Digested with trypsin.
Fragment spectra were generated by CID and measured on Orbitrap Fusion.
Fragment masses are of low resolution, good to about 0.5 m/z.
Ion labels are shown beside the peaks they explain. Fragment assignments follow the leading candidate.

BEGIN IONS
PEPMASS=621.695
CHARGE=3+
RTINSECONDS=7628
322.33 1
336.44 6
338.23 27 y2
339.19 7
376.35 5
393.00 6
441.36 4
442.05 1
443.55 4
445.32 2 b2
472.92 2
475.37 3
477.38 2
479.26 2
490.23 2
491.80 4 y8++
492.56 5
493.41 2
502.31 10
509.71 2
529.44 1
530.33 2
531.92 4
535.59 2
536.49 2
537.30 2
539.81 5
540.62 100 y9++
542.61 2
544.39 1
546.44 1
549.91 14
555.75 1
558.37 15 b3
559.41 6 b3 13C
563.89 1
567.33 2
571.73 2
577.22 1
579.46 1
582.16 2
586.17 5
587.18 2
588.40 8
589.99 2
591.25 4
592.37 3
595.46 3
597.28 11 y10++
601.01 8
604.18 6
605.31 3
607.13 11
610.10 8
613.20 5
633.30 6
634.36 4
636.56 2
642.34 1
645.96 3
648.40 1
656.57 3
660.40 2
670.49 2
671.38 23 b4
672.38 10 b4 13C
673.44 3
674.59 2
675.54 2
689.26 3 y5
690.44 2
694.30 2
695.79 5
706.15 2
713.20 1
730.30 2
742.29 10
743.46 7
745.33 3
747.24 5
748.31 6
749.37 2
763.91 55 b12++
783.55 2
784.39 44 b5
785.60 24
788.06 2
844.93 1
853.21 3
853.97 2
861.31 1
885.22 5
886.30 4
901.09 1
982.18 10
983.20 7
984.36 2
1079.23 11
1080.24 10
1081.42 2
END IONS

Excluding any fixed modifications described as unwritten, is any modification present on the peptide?
Yes, this peptide has a TMT 6/10/11-plex tag on the N-terminus.

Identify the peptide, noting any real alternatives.
[+229.1629]-SQLILPPPVHVDYR 99%

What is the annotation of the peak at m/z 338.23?
For m/z 338.23, the assignment is y2: the last 2 residues (YR), charge 1+.

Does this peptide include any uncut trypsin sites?
Zero.

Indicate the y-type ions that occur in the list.
y2, y5, y8, y9 and y10.

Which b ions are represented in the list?
b2, b3, b4, b5 and b12.